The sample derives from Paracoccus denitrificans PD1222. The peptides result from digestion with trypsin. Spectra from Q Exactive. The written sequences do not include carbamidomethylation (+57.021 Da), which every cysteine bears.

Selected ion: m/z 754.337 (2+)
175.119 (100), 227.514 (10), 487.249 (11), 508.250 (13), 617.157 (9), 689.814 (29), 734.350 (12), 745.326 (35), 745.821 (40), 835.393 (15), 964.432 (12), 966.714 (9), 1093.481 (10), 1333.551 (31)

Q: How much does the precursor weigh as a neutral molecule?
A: The calculation (m/z − 1.00728) × 2 returns 1506.659 Da.

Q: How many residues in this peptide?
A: 12 residues.

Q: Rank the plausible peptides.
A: EEREETPEFADR, probability 0.99

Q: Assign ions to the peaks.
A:
y1 175.119
y4 508.250
y6 734.350
y7 835.393
y8 964.432
y9 1093.481
y11^2+ 689.814
b11 1333.551
precursor-H2O^2+ 745.326
precursor-NH3^2+ 745.821

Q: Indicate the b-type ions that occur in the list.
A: b11.

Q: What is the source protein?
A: Small ribosomal subunit protein uS5 (rpsE, A1B044), residues 12 to 23.

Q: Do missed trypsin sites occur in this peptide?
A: 1, C-terminal to R3.